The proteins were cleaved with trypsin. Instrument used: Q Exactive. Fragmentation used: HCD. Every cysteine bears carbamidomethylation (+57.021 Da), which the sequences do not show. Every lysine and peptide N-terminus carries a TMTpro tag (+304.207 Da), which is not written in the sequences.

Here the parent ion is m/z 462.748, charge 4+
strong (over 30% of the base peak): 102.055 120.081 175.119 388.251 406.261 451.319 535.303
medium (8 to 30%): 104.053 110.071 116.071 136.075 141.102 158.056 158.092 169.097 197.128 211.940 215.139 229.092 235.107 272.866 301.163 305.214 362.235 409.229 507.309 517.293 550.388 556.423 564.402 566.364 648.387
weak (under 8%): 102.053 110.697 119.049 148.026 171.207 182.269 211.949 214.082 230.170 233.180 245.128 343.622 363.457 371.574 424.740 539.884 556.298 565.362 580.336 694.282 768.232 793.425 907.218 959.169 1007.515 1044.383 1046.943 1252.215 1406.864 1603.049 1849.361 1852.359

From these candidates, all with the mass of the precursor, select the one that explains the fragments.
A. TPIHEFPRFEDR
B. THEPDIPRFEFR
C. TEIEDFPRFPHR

TEIEDFPRFPHR (C). The number of matched b and y ions is 2 for A, 2 for B and 6 for C.

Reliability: 99%
Identified fragments: 102.055 imm(E), 110.071 imm(H), 120.081 imm(F), 158.092 y1-NH3, 175.119 y1, 305.214 cleaved tag, 406.261 b1, 409.229 y3, 507.309 a2, 517.293 b2-H2O, 535.303 b2, 556.298 y4, 648.387 b3